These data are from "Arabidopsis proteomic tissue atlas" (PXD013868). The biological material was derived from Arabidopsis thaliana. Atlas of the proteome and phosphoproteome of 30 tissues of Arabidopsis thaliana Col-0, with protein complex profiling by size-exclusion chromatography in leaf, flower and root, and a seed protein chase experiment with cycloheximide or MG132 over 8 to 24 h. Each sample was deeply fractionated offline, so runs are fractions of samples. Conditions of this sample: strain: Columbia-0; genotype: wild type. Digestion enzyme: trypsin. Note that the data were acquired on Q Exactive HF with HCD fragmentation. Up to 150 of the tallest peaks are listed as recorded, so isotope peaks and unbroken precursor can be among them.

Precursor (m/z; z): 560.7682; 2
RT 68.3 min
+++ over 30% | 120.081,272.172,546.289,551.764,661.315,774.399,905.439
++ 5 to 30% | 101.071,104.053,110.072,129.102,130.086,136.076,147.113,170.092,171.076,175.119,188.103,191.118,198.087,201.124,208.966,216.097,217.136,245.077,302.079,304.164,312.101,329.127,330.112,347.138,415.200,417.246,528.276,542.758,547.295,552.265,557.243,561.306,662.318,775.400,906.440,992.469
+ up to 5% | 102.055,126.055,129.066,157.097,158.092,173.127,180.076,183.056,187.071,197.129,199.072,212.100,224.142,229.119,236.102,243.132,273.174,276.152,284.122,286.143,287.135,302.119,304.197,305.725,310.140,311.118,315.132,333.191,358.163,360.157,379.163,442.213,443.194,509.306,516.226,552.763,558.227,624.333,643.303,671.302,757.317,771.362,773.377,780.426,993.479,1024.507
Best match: QSMLDEIER
Confidence in the match: 0.99
Could also be: none close
PTMs: none; Elemental formula: C45H77N13O18S; Theoretical neutral mass: 1119.5230 Da; Explained intensity: 67%; Bonds covered: 8 of 8; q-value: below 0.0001
Interpreted peaks:
m/z 175.119: y1
m/z 304.164: y2
m/z 417.246: y3
m/z 546.289: y4
m/z 661.315: y5
m/z 774.399: y6
m/z 905.439: y7
m/z 992.469: y8
m/z 216.097: b2
m/z 347.138: b3
m/z 158.092: y1-NH3
m/z 287.135: y2-NH3
m/z 528.276: y4-H2O
m/z 643.303: y5-H2O
m/z 198.087: b2-H2O
m/z 199.072: b2-NH3
m/z 329.127: b3-H2O
m/z 330.112: b3-NH3
m/z 442.213: b4-H2O
m/z 443.194: b4-NH3
m/z 557.243: b5-H2O
m/z 558.227: b5-NH3
m/z 101.071: a1
m/z 188.103: a2
m/z 551.764: precursor-H2O++
m/z 201.124: int(LD-CO)
m/z 229.119: int(LD)
m/z 243.132: int(EI)
m/z 245.077: int(DE)
m/z 358.163: int(LDE)
m/z 360.157: int(MLD)
m/z 102.055: imm. E
m/z 104.053: imm. M
m/z 547.295: y4 13C
m/z 552.265: precursor-H2O++ 13C
m/z 552.763: precursor-H2O++ 13C2
m/z 662.318: y5 13C
m/z 775.400: y6 13C
m/z 906.440: y7 13C
m/z 993.479: y8 13C